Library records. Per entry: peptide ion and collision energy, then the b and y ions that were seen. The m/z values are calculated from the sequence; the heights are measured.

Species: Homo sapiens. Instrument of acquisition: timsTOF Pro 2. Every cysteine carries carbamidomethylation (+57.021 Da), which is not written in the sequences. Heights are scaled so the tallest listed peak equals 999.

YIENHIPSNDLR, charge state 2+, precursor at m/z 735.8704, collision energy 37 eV
* 288.203 -> 312 y2
* 657.299 -> 378 b5
* 701.358 -> 999 y6
* 770.383 -> 337 b6
* 814.442 -> 337 y7
* 951.501 -> 163 y8
* 954.468 -> 371 b8
* 1065.544 -> 281 y9
* 1194.586 -> 229 y10

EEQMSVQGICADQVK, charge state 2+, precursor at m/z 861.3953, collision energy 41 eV
* 387.151 -> 661 b3
* 560.304 -> 681 y5
* 720.334 -> 715 y6
* 833.419 -> 695 y7
* 889.372 -> 999 b8
* 890.440 -> 708 y8
* 1002.456 -> 503 b9
* 1018.499 -> 430 y9
* 1117.567 -> 496 y10
* 1204.599 -> 79 y11

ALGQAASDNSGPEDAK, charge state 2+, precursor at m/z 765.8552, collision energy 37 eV
* 370.208 -> 300 b4
* 441.246 -> 320 b5
* 512.283 -> 522 b6
* 559.272 -> 699 y5
* 616.294 -> 307 y6
* 703.326 -> 588 y7
* 817.369 -> 483 y8
* 828.385 -> 470 b9
* 932.396 -> 816 y9
* 1019.428 -> 666 y10
* 1090.465 -> 999 y11
* 1161.502 -> 490 y12
* 1289.560 -> 470 y13

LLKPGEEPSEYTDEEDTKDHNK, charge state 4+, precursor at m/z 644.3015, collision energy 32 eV
* 398.215 -> 632 y3
* 513.242 -> 561 y4
* 742.384 -> 389 y6
* 747.821 -> 599 y12^2
* 767.430 -> 999 b7
* 855.858 -> 454 y14^2
* 857.411 -> 427 y7
* 904.384 -> 432 y15^2

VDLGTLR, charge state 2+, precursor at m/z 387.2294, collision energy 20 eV
* 215.103 -> 292 b2
* 288.203 -> 281 y2
* 328.187 -> 272 b3
* 389.251 -> 270 y3
* 446.272 -> 574 y4
* 486.256 -> 240 b5
* 559.356 -> 805 y5
* 599.340 -> 192 b6
* 674.383 -> 999 y6

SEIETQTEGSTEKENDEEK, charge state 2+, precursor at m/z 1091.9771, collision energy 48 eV
* 634.268 -> 432 y5
* 763.310 -> 999 y6
* 789.362 -> 830 b7
* 918.405 -> 677 b8
* 1394.592 -> 880 y12
* 1495.639 -> 220 y13

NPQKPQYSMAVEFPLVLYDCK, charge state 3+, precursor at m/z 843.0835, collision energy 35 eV
* 307.143 -> 561 y2
* 422.170 -> 586 y3
* 472.235 -> 756 b8^2
* 504.265 -> 999 y8^2
* 537.755 -> 542 b9^2
* 573.274 -> 760 b10^2
* 577.799 -> 497 y9^2
* 585.234 -> 552 y4
* 622.808 -> 621 b11^2
* 687.330 -> 492 b12^2
* 691.855 -> 447 y11^2
* 698.318 -> 512 y5
* 760.864 -> 293 b13^2
* 797.386 -> 408 y6
* 809.390 -> 591 b14^2
* 856.431 -> 229 b7
* 910.470 -> 318 y7
* 943.463 -> 343 b8
* 1007.523 -> 591 y8
* 1030.497 -> 462 y17^2
* 1145.541 -> 283 b10
* 1154.591 -> 338 y9
* 1244.609 -> 214 b11
* 1283.634 -> 432 y10

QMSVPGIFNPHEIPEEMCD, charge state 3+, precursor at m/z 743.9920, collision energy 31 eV
* 294.075 -> 653 y2
* 425.116 -> 294 y3
* 446.207 -> 724 b4
* 600.281 -> 185 b6
* 713.365 -> 421 b7
* 725.861 -> 999 b13^2
* 780.254 -> 199 y6
* 892.885 -> 275 y15^2
* 903.430 -> 525 b16^2
* 968.950 -> 625 b17^2
* 1256.492 -> 298 y10

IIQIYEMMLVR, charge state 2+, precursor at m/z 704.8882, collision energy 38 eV
* 355.234 -> 999 b3
* 778.395 -> 295 y6
* 941.458 -> 602 y7
* 1054.542 -> 493 y8
* 1135.589 -> 301 b9
* 1182.601 -> 621 y9
* 1234.657 -> 461 b10

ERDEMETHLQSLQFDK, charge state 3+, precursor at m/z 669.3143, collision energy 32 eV
* 409.208 -> 681 y3
* 446.179 -> 397 b7^2
* 514.709 -> 835 b8^2
* 537.267 -> 284 y4
* 558.296 -> 743 y9^2
* 571.251 -> 579 b9^2
* 635.280 -> 999 b10^2
* 650.351 -> 318 y5
* 661.261 -> 488 b5
* 678.796 -> 653 b11^2
* 737.383 -> 851 y6
* 790.304 -> 403 b6
* 799.367 -> 619 b13^2
* 803.383 -> 704 y13^2
* 865.441 -> 573 y7
* 891.351 -> 346 b7
* 930.415 -> 976 b15^2
* 978.525 -> 375 y8
* 1028.410 -> 352 b8
* 1141.494 -> 465 b9
* 1269.553 -> 414 b10